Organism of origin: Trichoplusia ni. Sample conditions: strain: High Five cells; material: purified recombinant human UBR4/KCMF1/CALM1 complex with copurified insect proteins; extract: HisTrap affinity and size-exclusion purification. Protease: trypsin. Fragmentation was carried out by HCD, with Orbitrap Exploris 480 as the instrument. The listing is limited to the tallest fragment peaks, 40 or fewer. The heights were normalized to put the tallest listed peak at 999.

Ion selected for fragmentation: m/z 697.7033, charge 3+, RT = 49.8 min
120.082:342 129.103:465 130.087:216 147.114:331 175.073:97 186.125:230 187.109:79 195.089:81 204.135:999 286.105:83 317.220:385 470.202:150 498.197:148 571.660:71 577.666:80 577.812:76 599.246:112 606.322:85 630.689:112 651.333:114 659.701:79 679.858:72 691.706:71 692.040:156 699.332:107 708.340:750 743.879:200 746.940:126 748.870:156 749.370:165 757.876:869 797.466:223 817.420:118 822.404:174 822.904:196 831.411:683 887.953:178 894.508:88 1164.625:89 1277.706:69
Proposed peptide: DSTGHTFATRLNNVFIIGK
Chance of being right: 0.99
Molecular formula: C93H147N27O28; Error: -1.3 ppm; Source protein: 40S ribosomal protein S4 (LOC113495374, A0A7E5VNH5); Residues: 212-230; Protein's organism: Trichoplusia ni; Order not fixed by the main ion series: D1-T3, G4-H5, F7-N13
Peak assignments:
120.082  immonium F
129.103  y1-H2O
130.087  y1-NH3
147.114  y1
175.073  a2
186.125  y2-H2O
187.109  y2-NH3
195.089  internal GH
204.135  y2
286.105  b3-H2O
317.220  y3
470.202  a5
498.197  b5
599.246  b6
691.706  precursor-H2O+++
692.040  precursor-NH3+++
699.332  b13-H2O++
708.340  b13++
746.940  y13++
748.870  b14-H2O++
749.370  b14-NH3++
757.876  b14++
797.466  y14++
822.404  b15-H2O++
822.904  b15-NH3++
831.411  b15++
887.953  b16++
894.508  y16++